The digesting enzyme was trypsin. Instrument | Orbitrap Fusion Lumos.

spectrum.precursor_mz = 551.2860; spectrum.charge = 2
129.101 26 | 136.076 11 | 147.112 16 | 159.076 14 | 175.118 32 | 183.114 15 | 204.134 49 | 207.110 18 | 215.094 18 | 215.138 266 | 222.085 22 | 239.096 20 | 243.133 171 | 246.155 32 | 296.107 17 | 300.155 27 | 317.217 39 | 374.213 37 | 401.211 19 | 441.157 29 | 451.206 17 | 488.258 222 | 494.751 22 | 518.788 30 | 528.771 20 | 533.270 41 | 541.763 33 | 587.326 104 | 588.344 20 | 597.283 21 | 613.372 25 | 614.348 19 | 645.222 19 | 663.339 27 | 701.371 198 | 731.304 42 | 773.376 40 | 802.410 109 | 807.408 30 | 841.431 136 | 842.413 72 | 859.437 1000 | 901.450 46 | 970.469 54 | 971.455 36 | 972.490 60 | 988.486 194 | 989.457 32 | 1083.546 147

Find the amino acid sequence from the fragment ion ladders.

The neutral mass of the precursor (m/z 551.2860, 2+) is 1100.557 Da.

y series, read from the C-terminus, beginning at water plus a proton (19.018):
y1 175.118: +156.100 = R
y2 246.155: +71.037 = A
y3 374.213: +128.058 = Q
y4 488.258: +114.045 = N
y5 587.326: +99.068 = V
y6 701.371: +114.045 = N
y7 802.410: +101.039 = T
y8 859.437: +57.027 = G
y9 988.486: +129.049 = E
Mass difference, last y ion to MH+: 113.08 = L/I

b ions read from the N-terminal end; the starting point is a proton (1.007):
b2 243.133: +242.126 = possibly E + L/I, or K + N (order not shown)
b3 300.155: +57.022 = G

The matched peptide is LEGTNVNQAR, calculated mass 1100.557 Da. The mass differences alone cannot distinguish L from I.

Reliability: very strong
Assigned peaks:
m/z 175.118: y1
m/z 246.155: y2
m/z 374.213: y3
m/z 488.258: y4
m/z 587.326: y5
m/z 701.371: y6
m/z 802.410: y7
m/z 859.437: y8
m/z 988.486: y9
m/z 494.751: y9^2+
m/z 243.133: b2
m/z 300.155: b3
m/z 841.431: y8-18
m/z 842.413: y8-17
m/z 970.469: y9-18
m/z 971.455: y9-17
m/z 597.283: b6-17
m/z 215.138: a2
m/z 159.076: internal GT